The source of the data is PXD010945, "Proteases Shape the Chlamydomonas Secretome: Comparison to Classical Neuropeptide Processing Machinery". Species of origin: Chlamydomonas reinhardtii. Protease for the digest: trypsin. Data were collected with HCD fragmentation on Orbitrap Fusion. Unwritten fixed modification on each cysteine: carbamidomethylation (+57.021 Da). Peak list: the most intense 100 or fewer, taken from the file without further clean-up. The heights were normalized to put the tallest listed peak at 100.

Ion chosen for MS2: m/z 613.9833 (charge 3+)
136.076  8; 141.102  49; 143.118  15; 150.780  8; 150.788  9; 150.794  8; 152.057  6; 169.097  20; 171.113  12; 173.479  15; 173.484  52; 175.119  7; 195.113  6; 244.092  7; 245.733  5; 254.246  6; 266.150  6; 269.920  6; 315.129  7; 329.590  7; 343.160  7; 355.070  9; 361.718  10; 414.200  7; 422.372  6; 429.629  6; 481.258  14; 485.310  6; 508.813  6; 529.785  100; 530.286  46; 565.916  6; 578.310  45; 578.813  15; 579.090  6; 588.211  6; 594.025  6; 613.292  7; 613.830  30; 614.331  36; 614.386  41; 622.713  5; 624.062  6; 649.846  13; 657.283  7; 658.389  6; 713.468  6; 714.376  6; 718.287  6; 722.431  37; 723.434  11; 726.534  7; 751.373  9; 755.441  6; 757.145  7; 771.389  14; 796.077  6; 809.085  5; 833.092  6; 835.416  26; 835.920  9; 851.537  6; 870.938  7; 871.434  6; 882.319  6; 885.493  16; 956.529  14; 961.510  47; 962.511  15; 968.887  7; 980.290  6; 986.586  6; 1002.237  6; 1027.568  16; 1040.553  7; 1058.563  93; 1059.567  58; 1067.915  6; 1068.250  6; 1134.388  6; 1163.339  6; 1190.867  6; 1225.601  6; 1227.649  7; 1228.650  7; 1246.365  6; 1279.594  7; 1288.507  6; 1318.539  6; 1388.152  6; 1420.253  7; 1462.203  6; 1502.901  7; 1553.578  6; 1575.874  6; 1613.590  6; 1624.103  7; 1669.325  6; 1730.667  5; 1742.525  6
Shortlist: {"VAGADGAAAEAAYPHSLLR": "99%"}
Modified residues: none | Formula: C80H126N24O26 | Calculated monoisotopic mass: 1838.9275 Da | Mass error: +0.3 ppm | Cleavages seen: 11 of 18 | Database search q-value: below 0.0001 | Source protein: COP9 signalosome complex subunit 6 (CHLRE_11g467647v5, Q2MJW1) | Species: Chlamydomonas reinhardtii | Measured neutral mass: 1838.928 Da | Order not shown by the fragments: G3-A4, G6-A7, A9-E10, P14-L18
Peak assignments:
ion	m/z
Y immonium	136.076
a2	143.118
b2	171.113
y1	175.119
y6++	361.718
b5	414.200
y12++	649.846
y6	722.431
y6 isotope	723.434
y15++	771.389
y17++	835.416
y17++ isotope	835.920
y18++	870.938
y18++ isotope	871.434
y7	885.493
y8	956.529
y9	1027.568
y11	1227.649
y11 isotope	1228.650
Likely interfering peptide: APPPLYENLGR, charge 2, m/z 613.83; its peaks: b2 169.097, b3 266.150, y6 751.373, y8 961.510, y9 1058.563